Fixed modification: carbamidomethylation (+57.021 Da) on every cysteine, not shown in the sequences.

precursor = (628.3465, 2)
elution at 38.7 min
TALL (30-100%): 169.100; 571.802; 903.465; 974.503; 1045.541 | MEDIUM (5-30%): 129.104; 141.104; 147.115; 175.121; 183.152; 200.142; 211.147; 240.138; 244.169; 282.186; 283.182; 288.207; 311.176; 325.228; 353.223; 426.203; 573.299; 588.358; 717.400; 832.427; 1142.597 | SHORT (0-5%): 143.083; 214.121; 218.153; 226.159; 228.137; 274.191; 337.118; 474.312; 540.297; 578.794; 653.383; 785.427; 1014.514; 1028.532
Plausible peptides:
#1 IPAAADENSLVR, probability 0.99
Modifications: none
Formula: C53H90N16O19
Monoisotopic mass: 1254.6568 Da
Precursor error: +17.2 ppm
Share of listed intensity explained: 84%
Backbone bonds with an ion: 10 of 11
Protein: Probable glycine dehydrogenase (decarboxylating) subunit 1 (gcvPA, A0A1D2LBI4)
Fragment ions: 141.104 -> internal PA-CO; 143.083 -> internal AA; 169.100 -> internal PA; 175.121 -> y1; 183.152 -> a2; 211.147 -> b2; 214.121 -> internal AAA; 240.138 -> internal PAA; 274.191 -> y2; 282.186 -> b3; 311.176 -> internal PAAA; 325.228 -> a4; 353.223 -> b4; 426.203 -> internal PAAAD; 474.312 -> y4; 571.802 -> y11 2+; 588.358 -> y5; 717.400 -> y6; 832.427 -> y7; 903.465 -> y8; 974.503 -> y9; 1045.541 -> y10; 1142.597 -> y11

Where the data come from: The sample: material: bacterial cells; medium: meat simulation medium; time: exponential growth phase. The proteins underwent trypsin digestion. Setup: Q Exactive HF-X, HCD.